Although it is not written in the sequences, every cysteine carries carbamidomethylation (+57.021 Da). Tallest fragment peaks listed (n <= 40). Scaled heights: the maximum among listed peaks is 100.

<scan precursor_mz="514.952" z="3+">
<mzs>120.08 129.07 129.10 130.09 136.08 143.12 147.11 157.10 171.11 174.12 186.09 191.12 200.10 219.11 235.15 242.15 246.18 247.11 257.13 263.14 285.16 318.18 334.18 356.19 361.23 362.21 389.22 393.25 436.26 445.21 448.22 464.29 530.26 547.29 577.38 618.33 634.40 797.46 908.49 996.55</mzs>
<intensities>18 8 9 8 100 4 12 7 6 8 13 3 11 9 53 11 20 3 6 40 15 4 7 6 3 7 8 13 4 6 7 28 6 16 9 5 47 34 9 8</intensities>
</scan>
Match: VYVGQAQYGIAFVK
Probability: 0.99
Modifications: none
Theoretical neutral mass: 1541.8242 Da
Explained intensity: 94%
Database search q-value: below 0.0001
Order not shown by the fragments: V1-Y2, G4-Q5
Labelled peaks: immonium Y 136.08; a2 235.15; y6 634.40; b2 263.14; y7 797.46; y4 464.29; y2 246.18; immonium F 120.08; b5 547.29; VGQ internal 285.16; y3 393.25; GQ internal 186.09; y1 147.11; GIA internal 242.15; QA internal 200.10; y1-H2O 129.10; y5 577.38; y8-NH3 908.49; AF internal 219.11; y9 996.55; GIAF internal 389.22; y1-NH3 130.09; YVGQ internal 448.22; YGI internal 334.18; b3 362.21; VG internal 157.10; b5-NH3 530.26; GQA internal 257.13; GI internal 171.11; b6 618.33; GI-CO internal 143.12; AFV internal 318.18; AF-CO internal 191.12

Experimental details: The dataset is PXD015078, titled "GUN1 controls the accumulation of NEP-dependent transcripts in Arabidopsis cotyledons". The specimen is from Arabidopsis thaliana. Conditions of this sample: strain: Col-0; genotype: wild type; material: seedlings (cotyledons); treatment: lincomycin; time: 6 days after sowing; extract: soluble protein fraction. Enzymatic digestion was performed using trypsin. Instrument | Q Exactive.